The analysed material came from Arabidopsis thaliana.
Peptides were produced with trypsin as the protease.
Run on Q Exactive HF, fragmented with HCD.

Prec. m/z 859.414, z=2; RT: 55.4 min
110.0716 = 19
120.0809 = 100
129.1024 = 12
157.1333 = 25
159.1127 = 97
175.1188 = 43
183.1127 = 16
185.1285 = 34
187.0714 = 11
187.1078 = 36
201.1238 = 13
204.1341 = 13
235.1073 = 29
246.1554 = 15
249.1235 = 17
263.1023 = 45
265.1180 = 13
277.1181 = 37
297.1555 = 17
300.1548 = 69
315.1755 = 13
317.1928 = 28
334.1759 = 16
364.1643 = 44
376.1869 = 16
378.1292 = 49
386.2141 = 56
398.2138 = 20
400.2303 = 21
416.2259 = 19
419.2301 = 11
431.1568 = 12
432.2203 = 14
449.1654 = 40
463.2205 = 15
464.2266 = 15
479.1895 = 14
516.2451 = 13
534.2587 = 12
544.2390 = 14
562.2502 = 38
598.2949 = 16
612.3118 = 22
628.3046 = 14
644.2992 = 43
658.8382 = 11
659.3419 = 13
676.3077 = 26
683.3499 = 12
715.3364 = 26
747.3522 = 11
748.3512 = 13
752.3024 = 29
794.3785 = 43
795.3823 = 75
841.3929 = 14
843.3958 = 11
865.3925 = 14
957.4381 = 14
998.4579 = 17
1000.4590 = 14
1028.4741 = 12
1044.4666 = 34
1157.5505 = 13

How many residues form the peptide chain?
It has 16 residues.

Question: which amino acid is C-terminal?
Arginine (R).

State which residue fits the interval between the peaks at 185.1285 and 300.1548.
The separation is 115.0263, consistent with aspartate (D) at residue mass 115.0269.

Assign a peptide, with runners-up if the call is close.
IADFNLSNQAPDN(deam)AAR (confident, 99%)

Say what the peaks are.
175.1188 y1+
246.1554 y2+
317.1928 y3+
432.2203 y4+
644.2992 y6+
715.3364 y7+
843.3958 y8+
957.4381 y9+
1044.4666 y10+
1157.5505 y11+
185.1285 b2+
300.1548 b3+
544.2390 b5-NH3+
157.1333 a2+
297.1555 int(QAP)
120.0809 immonium F

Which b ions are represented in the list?
b2 and b3.

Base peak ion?
That peak, m/z 120.0809, is immonium F: the immonium ion of phenylalanine.

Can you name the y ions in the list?
y1, y2, y3, y4, y6, y7, y8, y9, y10 and y11.